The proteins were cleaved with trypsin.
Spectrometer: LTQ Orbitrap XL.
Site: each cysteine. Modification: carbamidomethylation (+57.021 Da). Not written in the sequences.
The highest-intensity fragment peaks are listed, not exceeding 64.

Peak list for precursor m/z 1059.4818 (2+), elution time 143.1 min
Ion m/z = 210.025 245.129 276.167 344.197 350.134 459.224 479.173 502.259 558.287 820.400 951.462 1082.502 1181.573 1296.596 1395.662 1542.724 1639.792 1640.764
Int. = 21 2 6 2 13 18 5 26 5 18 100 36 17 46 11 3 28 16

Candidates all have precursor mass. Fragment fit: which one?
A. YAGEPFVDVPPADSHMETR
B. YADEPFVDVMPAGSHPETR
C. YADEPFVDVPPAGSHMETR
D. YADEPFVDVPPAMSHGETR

Final answer: B, YADEPFVDVMPAGSHPETR. Matched b and y ions stand at 1 for A, 12 for B, 10 for C and 10 for D.

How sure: 99%
Fragment assignments: int. PF 245.129; y2 276.167; int. PFV 344.197; b3 350.134; int. PFVD 459.224; b4 479.173; y4 502.259; int. PFVDV 558.287; y15^2 820.400; y9 951.462; y10 1082.502; y11 1181.573; y12 1296.596; y13 1395.662; y14 1542.724; y15 1639.792